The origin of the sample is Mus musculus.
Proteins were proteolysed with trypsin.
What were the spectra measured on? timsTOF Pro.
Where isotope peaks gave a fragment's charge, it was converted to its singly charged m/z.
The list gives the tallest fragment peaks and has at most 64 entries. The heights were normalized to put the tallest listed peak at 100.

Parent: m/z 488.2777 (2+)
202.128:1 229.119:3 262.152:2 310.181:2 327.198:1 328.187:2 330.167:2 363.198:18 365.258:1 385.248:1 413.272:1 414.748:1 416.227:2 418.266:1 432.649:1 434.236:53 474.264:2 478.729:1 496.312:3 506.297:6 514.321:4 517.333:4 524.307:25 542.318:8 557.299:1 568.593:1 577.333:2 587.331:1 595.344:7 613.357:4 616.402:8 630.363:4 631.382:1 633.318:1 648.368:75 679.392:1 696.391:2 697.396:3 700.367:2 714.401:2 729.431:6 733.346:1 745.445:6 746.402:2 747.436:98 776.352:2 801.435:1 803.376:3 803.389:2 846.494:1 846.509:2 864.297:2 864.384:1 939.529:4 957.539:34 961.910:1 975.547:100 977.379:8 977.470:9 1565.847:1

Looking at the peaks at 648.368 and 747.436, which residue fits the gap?
The gap is 99.068, which matches valine (V), residue mass 99.068.

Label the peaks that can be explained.
b2: 229.119
y2: 262.152
b3-H2O: 310.181
b3: 328.187
y3: 363.198
int(VK[hydroxyisobutyryl]A): 385.248
y7-H2O²⁺: 414.748
y4-H2O: 416.227
y4: 434.236
a4: 514.321
b4-H2O: 524.307
b4: 542.318
b5-H2O: 595.344
b5: 613.357
y5-H2O: 630.363
y5: 648.368
b6-H2O: 696.391
b6: 714.401
y6-H2O: 729.431
y6: 747.436
b7: 801.435
y7: 846.509
prec: 975.547

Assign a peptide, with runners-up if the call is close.
1) EVVK[hydroxyisobutyryl]ATSR [90%]

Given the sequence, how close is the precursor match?
The error is +1.2 ppm relative to the theoretical m/z of 488.2771.

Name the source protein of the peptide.
Phosphoglycerate kinase 1 (Pgk1, P09411), residues 358 to 365.

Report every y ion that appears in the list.
y2, y3, y4, y5, y6 and y7.